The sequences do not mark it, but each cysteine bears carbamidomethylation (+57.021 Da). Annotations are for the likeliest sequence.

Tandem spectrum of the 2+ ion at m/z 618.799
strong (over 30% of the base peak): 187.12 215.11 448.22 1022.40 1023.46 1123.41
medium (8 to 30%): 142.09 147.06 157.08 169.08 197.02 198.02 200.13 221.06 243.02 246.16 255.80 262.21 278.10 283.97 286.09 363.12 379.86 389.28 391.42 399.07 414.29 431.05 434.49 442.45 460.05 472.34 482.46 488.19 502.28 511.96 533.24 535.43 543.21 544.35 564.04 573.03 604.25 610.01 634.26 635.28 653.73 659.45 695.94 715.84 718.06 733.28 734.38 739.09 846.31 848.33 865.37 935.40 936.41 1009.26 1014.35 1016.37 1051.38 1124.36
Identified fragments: 147.06 [y1], 262.21 [y2], 448.22 [y3], 634.26 [y4], 733.28 [y5], 848.33 [y6], 935.40 [y7], 1022.40 [y8], 1123.41 [y9], 215.11 [b2], 389.28 [b4], 197.02 [b2-H2O], 187.12 [a2], 610.01 [precursor-H2O++], 734.38 [y5 isotope], 1023.46 [y8 isotope], 1124.36 [y9 isotope]
Ranked matches:
* ITSSDVWWDK (near certain)
Mods: none | Calculated monoisotopic mass: 1235.5823 Da | Intensity explained: 46% | Measured neutral mass: 1235.583 Da | Peptide ends: one end was not made by the enzyme | Stretches of unproven order: none

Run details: Origin (species): Filifactor alocis. Sample details: material: cells; medium: fastidious anaerobe agar; time: 3 days; extract: tryptic digest (PreOmics iST). Proteolysis was carried out with trypsin. Run on Orbitrap Fusion, fragmented with HCD. MS2 resolution: low (0.5 m/z tolerance).